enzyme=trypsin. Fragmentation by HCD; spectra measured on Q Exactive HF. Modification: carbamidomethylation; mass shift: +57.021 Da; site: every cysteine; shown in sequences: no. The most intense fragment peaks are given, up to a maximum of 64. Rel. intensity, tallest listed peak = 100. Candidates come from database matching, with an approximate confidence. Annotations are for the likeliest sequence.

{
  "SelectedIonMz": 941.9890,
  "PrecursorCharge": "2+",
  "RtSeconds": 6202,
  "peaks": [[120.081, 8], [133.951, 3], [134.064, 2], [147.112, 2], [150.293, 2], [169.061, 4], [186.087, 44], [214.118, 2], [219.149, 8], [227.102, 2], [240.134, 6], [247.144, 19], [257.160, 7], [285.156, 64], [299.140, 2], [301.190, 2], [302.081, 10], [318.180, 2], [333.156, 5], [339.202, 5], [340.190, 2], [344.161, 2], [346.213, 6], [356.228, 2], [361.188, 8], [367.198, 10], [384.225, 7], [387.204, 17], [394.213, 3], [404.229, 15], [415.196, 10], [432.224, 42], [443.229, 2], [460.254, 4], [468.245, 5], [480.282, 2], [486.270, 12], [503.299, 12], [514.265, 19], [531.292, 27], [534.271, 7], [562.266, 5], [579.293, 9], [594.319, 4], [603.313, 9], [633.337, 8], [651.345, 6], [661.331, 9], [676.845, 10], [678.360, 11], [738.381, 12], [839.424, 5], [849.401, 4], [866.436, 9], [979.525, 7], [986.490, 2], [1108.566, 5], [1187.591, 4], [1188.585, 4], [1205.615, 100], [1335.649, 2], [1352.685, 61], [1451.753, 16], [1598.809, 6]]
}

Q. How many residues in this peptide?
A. It has 17 residues.

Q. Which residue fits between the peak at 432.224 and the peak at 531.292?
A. The distance between the peaks is 99.068, which fits the residue mass of valine (V), 99.068.

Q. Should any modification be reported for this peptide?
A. No.

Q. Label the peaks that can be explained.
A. 147.112 is y1 | 367.198 is y3 | 480.282 is y4 | 594.319 is y5 | 651.345 is y6 | 738.381 is y7 | 866.436 is y8 | 979.525 is y9 | 1108.566 is y10 | 1205.615 is y11 | 603.313 is y11²⁺ | 1352.685 is y12 | 676.845 is y12²⁺ | 1451.753 is y13 | 1598.809 is y14 | 186.087 is b2 | 285.156 is b3 | 432.224 is b4 | 531.292 is b5 | 678.360 is b6 | 1188.585 is y11-NH3 | 1335.649 is y12-NH3 | 169.061 is b2-NH3 | 415.196 is b4-NH3 | 514.265 is b5-NH3 | 661.331 is b6-NH3 | 257.160 is a3 | 404.229 is a4 | 503.299 is a5 | 214.118 is internal NV | 219.149 is internal VF-CO | 227.102 is internal PE | 247.144 is internal VF | 346.213 is internal VFV | 361.188 is internal NVF | 394.213 is internal FVF | 460.254 is internal NVFV | 468.245 is internal PELQ | 120.081 is Imm-F

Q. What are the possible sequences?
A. ANVFVFPELQSGNIGYK (near certain, 98%)

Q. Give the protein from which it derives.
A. Phosphate acetyltransferase (BSQ50_02695, A0A3Q8CNI5, Liquorilactobacillus nagelii), residues 262 to 278 (shared; other genes: 1).

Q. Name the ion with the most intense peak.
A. m/z 1205.615: y11, the last 11 residues (PELQSGNIGYK), charge 1+.

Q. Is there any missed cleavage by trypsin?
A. The peptide contains none.

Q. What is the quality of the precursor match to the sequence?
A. The calculated value is m/z 941.9885, and the resulting error is +0.5 ppm.